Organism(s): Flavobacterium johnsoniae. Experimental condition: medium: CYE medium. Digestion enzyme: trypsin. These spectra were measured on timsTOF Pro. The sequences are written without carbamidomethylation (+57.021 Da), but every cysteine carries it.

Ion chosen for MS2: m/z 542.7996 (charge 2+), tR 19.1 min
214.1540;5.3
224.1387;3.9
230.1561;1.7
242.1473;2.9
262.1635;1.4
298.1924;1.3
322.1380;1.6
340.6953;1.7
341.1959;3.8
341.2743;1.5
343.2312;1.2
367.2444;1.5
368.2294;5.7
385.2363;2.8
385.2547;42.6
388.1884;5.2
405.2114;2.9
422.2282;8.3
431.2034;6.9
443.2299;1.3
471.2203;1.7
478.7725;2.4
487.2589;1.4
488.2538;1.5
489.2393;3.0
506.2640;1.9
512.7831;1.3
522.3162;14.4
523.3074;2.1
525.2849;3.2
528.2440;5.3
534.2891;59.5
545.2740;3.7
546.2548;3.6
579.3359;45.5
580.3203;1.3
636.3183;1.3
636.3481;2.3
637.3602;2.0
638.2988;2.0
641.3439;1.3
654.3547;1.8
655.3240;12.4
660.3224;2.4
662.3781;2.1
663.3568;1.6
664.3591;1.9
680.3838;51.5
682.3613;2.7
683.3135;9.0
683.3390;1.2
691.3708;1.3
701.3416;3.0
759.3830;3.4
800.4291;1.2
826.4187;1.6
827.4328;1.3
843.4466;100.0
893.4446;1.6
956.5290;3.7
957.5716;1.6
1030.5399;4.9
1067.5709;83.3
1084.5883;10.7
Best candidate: QIYTGHPLR [very high]
Modifications: none
Chemical formula: C49H77N15O13
Monoisotopic mass: 1083.5825 Da
Cleavages seen: 6 of 8
Ion assignments:
214.1540;5.3 (a2)
224.1387;3.9 (b2-H2O)
230.1561;1.7 (?)
242.1473;2.9 (b2)
262.1635;1.4 (?)
298.1924;1.3 (?)
322.1380;1.6 (internal-YTG)
340.6953;1.7 (y6^2)
341.1959;3.8 (?)
341.2743;1.5 (?)
343.2312;1.2 (?)
367.2444;1.5 (y3-H2O)
368.2294;5.7 (y3-NH3)
385.2363;2.8 (?)
385.2547;42.6 (y3)
388.1884;5.2 (b3-NH3)
405.2114;2.9 (b3)
422.2282;8.3 (y7^2)
431.2034;6.9 (?)
443.2299;1.3 (?)
471.2203;1.7 (?)
478.7725;2.4 (y8^2)
487.2589;1.4 (?)
488.2538;1.5 (b4-H2O)
489.2393;3.0 (b4-NH3)
506.2640;1.9 (b4)
512.7831;1.3 (?)
522.3162;14.4 (y4)
523.3074;2.1 (?)
525.2849;3.2 (?)
528.2440;5.3 (?)
534.2891;59.5 (precursor-NH3^2)
545.2740;3.7 (b5-H2O)
546.2548;3.6 (b5-NH3)
579.3359;45.5 (y5)
580.3203;1.3 (?)
636.3183;1.3 (?)
636.3481;2.3 (?)
637.3602;2.0 (?)
638.2988;2.0 (?)
641.3439;1.3 (?)
654.3547;1.8 (?)
655.3240;12.4 (?)
660.3224;2.4 (?)
662.3781;2.1 (y6-H2O)
663.3568;1.6 (y6-NH3)
664.3591;1.9 (?)
680.3838;51.5 (y6)
682.3613;2.7 (?)
683.3135;9.0 (b6-NH3)
683.3390;1.2 (?)
691.3708;1.3 (?)
701.3416;3.0 (?)
759.3830;3.4 (?)
800.4291;1.2 (?)
826.4187;1.6 (y7-NH3)
827.4328;1.3 (?)
843.4466;100.0 (y7)
893.4446;1.6 (b8-NH3)
956.5290;3.7 (y8)
957.5716;1.6 (?)
1030.5399;4.9 (?)
1067.5709;83.3 (?)
1084.5883;10.7 (precursor)